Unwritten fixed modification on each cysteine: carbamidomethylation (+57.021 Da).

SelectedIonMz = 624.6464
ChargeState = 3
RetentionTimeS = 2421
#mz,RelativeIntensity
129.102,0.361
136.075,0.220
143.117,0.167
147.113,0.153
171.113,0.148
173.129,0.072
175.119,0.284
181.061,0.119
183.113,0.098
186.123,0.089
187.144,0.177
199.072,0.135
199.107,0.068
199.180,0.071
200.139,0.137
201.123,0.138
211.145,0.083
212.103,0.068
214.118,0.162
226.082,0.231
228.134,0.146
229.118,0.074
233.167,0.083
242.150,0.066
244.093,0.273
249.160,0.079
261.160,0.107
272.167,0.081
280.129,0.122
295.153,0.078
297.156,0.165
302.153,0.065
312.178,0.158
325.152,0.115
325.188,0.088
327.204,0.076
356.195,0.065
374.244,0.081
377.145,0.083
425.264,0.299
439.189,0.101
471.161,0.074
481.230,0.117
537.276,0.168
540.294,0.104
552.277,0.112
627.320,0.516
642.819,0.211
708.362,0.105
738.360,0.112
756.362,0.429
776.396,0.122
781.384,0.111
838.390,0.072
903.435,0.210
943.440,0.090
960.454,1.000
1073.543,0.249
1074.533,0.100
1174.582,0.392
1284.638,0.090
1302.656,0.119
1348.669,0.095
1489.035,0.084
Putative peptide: ENVNLQTLGFESDIHR 0.99
Modified residues: none
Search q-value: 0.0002
Protein: Global transcriptional regulator CodY (codY, B0MDM0)
Location: 90-105
Species: Anaerostipes caccae
Neutral mass: 1870.917 Da
Peaks accounted for: 143.117 = int LG-CO; 171.113 = int LG; 175.119 = y1; 186.123 = int NV-CO; 200.139 = int NL-CO; 201.123 = int DI-CO; 214.118 = int NV; 226.082 = b2-H2O; 228.134 = int NL; 229.118 = int DI; 242.150 = int LQ; 244.093 = b2; 295.153 = y2-NH3; 312.178 = y2; 325.152 = b3-H2O; 327.204 = int VNL; 356.195 = int NLQ; 425.264 = y3; 439.189 = b4-H2O; 537.276 = y9++; 540.294 = y4; 552.277 = b5-H2O; 627.320 = y5; 642.819 = y11-H2O++; 708.362 = y12++; 738.360 = y6-H2O; 756.362 = y6; 781.384 = b7-H2O; 903.435 = y7; 943.440 = y8-NH3; 960.454 = y8; 1073.543 = y9; 1174.582 = y10; 1284.638 = y11-H2O; 1302.656 = y11

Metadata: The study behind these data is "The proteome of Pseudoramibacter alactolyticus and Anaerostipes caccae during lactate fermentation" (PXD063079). Organisms in this study: Anaerostipes caccae and Pseudoramibacter alactolyticus. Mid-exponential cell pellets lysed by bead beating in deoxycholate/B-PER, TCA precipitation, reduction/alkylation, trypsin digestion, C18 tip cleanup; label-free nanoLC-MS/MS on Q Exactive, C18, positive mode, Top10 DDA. Sample details: material: cells; time: mid-exponential phase. The proteins underwent trypsin digestion. Which instrument and fragmentation? Q Exactive and HCD.